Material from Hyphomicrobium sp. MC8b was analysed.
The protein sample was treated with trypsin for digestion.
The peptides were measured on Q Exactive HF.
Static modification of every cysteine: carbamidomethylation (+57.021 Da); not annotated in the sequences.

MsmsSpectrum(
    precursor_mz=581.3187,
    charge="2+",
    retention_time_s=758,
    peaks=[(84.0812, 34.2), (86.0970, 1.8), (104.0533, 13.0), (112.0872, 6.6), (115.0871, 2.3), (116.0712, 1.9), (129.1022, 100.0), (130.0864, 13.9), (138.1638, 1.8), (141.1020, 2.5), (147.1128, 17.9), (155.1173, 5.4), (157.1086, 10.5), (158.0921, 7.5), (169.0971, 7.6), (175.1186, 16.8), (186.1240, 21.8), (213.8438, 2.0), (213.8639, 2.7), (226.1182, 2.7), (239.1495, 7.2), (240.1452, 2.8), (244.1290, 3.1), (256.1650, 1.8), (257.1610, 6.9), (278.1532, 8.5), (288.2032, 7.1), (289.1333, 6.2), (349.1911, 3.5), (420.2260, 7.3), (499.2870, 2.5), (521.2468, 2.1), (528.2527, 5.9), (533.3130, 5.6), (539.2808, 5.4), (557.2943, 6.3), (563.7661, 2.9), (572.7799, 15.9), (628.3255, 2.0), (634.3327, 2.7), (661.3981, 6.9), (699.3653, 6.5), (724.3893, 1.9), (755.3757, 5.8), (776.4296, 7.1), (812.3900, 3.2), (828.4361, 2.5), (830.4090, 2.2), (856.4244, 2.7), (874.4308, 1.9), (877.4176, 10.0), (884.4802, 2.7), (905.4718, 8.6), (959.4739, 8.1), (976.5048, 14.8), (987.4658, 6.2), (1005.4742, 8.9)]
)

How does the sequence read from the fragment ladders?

The precursor ion (m/z 581.3187, charge 2+) has a neutral mass of 1160.623 Da.

y series read C-terminus first; origin at water plus a proton (19.018):
y1 147.1128: +128.0950 = K
y2 278.1532: +131.0404 = M
y3 349.1911: +71.0379 = A
y4 420.2260: +71.0349 = A
y5 533.3130: +113.0870 = L/I
y6 661.3981: +128.0851 = K
y7 776.4296: +115.0315 = D
y8 905.4718: +129.0422 = E
y9 976.5048: +71.0330 = A
From the last y ion to the intact peptide (MH+): 185.13 = maybe G + K; order not shown

b ions read from the N-terminal end; the starting point is a proton (1.007):
b2 186.1240: +185.1167 = maybe G + K; order not shown
b3 257.1610: +71.0370 = A
b? 884.4802: +627.3192 = a gap, left open
The whole peptide (MH+ - H2O) lies 259.14 above the last b ion, matching maybe K + M; order not shown

Sequence with mass gaps: {185.1167}AEDKLAAMK. Leu and Ile weigh the same, so both are written L.

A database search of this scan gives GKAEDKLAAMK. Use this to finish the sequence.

GK accounts for the 185.1167 gap (calc. 185.116).
Whole peptide: calculated 1160.622 Da, measured 1160.623.

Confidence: 0.99
Explained peaks: 147.1128 -> y1, 278.1532 -> y2, 349.1911 -> y3, 420.2260 -> y4, 533.3130 -> y5, 661.3981 -> y6, 776.4296 -> y7, 905.4718 -> y8, 976.5048 -> y9, 186.1240 -> b2, 257.1610 -> b3, 884.4802 -> b9, 129.1022 -> y1-18, 130.0864 -> y1-17, 959.4739 -> y9-17, 169.0971 -> b2-17, 239.1495 -> b3-18, 724.3893 -> b7-18, 256.1650 -> LAA internal, 84.0812 -> immonium K-17, 86.0970 -> immonium L/I, 104.0533 -> immonium M
Probable co-eluting peptide: RQGGELGGTMR, charge 2, m/z 581.29; its peaks: 175.1186 -> y1, 521.2468 -> y5, 528.2527 -> b5, 634.3327 -> y6, 755.3757 -> b8, 856.4244 -> b9, 877.4176 -> y9, 987.4658 -> b10, 1005.4742 -> y10